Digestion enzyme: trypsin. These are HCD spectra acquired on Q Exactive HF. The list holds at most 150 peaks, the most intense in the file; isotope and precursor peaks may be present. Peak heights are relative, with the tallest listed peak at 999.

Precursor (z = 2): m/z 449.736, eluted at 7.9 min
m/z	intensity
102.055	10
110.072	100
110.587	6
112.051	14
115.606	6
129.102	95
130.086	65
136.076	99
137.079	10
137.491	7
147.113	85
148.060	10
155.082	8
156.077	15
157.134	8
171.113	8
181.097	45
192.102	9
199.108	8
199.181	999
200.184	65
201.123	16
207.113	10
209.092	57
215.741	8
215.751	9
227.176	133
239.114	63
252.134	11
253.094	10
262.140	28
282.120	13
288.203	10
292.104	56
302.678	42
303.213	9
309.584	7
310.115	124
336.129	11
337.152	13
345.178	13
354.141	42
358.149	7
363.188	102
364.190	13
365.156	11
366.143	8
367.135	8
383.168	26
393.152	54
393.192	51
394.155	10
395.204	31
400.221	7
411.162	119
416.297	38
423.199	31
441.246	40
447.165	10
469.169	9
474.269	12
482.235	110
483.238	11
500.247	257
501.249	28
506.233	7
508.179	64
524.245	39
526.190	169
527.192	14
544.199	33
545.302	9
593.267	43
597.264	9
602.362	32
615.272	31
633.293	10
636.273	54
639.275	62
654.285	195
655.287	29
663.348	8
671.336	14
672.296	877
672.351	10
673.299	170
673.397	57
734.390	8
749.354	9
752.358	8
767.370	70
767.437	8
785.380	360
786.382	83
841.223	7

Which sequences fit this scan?
IIGDHTDK (confident, 99%)

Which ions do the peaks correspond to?
a2 at 199.18 | y6 at 672.30 | y7 at 785.38 | y4 at 500.25 | y6-H2O at 654.29 | y6 isotope at 673.30 | b2 at 227.18 | internal GDH at 310.12 | internal GDHT at 411.16 | y4-H2O at 482.24 | y3 at 363.19 | immonium H at 110.07 | y1-H2O at 129.10 | y1 at 147.11 | y7 isotope at 786.38 | y7-H2O at 767.37 | a2 isotope at 200.18 | y1-NH3 at 130.09 | internal HT at 239.11 | y7 2+ at 393.19 | internal DHT at 354.14 | internal IGDH at 423.20 | y5 at 615.27 | y6-H2O isotope at 655.29 | y2 at 262.14 | y4 isotope at 501.25 | y3 isotope at 364.19 | y3-H2O at 345.18 | y4-H2O isotope at 483.24 | internal DHT-H2O at 336.13 | internal DH at 253.09 | internal DHTD at 469.17 | y5-H2O at 597.26 | b7 at 752.36 | internal IG at 171.11

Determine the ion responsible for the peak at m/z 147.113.
m/z 147.113 corresponds to y1, i.e. the last residue (K), charge 1+.

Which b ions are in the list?
b2 and b7.

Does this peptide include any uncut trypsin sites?
Count: 0.

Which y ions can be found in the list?
y1, y2, y3, y4, y5, y6 and y7.